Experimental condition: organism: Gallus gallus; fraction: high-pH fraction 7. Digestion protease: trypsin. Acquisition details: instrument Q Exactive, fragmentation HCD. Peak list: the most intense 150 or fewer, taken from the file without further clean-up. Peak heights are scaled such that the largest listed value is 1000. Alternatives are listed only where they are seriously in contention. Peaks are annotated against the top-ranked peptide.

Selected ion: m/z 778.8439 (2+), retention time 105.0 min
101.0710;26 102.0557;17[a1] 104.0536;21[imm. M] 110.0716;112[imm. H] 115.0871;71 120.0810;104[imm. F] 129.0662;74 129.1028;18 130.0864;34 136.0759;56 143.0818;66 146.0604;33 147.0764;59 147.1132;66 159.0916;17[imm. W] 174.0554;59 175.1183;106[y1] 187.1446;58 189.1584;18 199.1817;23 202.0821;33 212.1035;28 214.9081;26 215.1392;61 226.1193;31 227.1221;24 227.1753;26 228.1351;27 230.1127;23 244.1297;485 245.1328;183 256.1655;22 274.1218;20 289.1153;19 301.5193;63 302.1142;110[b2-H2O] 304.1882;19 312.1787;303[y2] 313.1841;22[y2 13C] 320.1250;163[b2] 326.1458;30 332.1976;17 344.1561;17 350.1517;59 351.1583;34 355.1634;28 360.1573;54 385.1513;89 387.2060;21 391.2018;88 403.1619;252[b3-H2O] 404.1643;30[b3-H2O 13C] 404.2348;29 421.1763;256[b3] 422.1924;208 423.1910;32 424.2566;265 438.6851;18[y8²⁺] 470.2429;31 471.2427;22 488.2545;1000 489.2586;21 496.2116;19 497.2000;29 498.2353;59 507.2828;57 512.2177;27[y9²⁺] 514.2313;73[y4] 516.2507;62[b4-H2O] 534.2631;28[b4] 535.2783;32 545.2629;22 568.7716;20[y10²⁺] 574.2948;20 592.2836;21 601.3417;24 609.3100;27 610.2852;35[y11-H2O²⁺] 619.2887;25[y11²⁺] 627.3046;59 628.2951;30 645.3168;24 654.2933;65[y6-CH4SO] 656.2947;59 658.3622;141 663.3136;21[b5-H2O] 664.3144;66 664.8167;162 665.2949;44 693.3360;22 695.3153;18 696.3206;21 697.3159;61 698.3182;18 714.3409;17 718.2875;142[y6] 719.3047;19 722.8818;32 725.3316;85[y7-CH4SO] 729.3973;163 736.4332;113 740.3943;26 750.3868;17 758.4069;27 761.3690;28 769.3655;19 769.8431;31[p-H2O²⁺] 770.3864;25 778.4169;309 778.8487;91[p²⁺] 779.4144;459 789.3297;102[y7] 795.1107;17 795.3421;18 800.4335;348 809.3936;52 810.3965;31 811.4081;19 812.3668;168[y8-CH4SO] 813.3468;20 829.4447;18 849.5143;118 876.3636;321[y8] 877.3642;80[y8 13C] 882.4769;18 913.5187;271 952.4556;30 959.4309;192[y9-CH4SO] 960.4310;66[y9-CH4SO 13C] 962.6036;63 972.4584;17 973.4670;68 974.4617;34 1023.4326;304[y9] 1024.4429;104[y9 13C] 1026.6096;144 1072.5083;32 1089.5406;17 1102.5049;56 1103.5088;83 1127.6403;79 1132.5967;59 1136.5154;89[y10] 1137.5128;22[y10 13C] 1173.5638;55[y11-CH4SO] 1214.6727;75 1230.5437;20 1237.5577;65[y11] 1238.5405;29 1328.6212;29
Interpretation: EW[Trp->Kynurenin]TLFSAGM[Oxidation]SDHR (prob. 90%)
Precursor mass error: +0.5 ppm; Bonds covered: 9 of 12; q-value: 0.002; Measured neutral mass: 1555.673 Da